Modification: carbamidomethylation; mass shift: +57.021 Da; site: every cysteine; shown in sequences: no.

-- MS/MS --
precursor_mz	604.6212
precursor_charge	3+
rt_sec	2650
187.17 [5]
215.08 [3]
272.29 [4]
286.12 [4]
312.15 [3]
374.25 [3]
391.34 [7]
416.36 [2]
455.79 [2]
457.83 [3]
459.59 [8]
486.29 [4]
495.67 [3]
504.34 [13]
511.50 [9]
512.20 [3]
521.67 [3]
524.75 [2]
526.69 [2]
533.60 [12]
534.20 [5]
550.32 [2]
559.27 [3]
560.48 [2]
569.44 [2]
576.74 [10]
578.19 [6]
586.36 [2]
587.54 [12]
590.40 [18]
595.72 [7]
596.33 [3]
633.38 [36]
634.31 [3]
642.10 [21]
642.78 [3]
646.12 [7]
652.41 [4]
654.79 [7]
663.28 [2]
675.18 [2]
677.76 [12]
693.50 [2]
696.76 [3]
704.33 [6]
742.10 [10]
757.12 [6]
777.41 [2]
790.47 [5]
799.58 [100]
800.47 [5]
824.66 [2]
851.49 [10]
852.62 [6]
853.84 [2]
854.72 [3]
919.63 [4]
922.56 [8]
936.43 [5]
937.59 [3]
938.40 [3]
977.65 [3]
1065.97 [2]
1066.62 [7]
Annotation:
391.34  y3
504.34  y4
633.38  y5
642.10  y10^2+
677.76  y11^2+
742.10  y12^2+
799.58  y13^2+
215.08  b2
693.50  b6
1066.62  b9
590.40  b10^2+
533.60  y13^3+ or b9^2+
634.31  y5 13C
Candidates:
1) DVDEAYMNKIELESR	almost certain
Modified residues: none | Monoisotopic mass: 1810.8407 Da | Mass error: +0.6 ppm | Backbone bonds with an ion: 9 of 14 | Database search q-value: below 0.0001 | Stretches of unproven order: D1-V2, M7-K9, E13-R15

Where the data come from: Taxonomy: Canis lupus familiaris. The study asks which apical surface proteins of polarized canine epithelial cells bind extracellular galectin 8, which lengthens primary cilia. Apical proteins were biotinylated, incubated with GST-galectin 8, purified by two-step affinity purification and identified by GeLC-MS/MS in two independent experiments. Sample details: treatment: GST-galectin 8 pull-down; extract: apical biotinylation and two-step affinity purification. Protein digestion was performed with trypsin. For these measurements the instrument was LTQ Orbitrap Elite and fragmentation was done by CID. Fragments were measured at unit resolution, so match them within 0.5 m/z.